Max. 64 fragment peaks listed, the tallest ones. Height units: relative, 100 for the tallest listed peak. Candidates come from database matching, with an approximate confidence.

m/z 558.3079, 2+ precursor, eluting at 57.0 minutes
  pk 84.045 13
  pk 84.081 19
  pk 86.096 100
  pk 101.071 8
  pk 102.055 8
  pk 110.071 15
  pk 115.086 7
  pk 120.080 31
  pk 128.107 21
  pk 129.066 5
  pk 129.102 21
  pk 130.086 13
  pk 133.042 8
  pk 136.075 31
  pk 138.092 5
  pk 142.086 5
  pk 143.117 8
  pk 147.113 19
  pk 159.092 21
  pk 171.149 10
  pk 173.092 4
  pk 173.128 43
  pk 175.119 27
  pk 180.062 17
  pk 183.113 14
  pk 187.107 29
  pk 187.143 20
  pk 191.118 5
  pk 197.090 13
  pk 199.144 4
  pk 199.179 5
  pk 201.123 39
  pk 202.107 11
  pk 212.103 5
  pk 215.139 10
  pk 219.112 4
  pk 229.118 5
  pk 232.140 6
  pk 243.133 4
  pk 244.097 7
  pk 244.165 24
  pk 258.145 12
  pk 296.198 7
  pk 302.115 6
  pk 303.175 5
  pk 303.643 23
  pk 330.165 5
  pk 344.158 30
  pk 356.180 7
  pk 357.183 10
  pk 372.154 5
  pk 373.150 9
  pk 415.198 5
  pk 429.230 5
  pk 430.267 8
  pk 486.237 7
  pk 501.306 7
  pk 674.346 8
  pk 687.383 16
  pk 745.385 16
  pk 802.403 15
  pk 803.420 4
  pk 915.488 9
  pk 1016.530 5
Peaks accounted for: 147.113 is y1, 244.165 is y2, 430.267 is y3, 501.306 is y4, 687.383 is y5, 802.403 is y6, 915.488 is y7, 1016.530 is y8, 201.123 is b2, 429.230 is b4, 129.102 is y1-H2O, 130.086 is y1-NH3, 183.113 is b2-H2O, 296.198 is b3-H2O, 173.128 is a2, 330.165 is internal TLD, 373.150 is internal DWA, 415.198 is internal LDW, 486.237 is internal LDWA, 84.081 is imm K-NH3, 86.096 is imm L/I, 159.092 is imm W
Likeliest peptide: VTLDWAK[+58.0055]PK
Reliability: 0.75
Precursor neutral mass: 1114.601 Da

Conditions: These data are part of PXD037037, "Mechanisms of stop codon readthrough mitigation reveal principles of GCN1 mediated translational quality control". Species listed for the study: Caenorhabditis elegans and Homo sapiens. The peptides come from proteins digested with trypsin. Instrument = Q Exactive HF; fragmentation = HCD.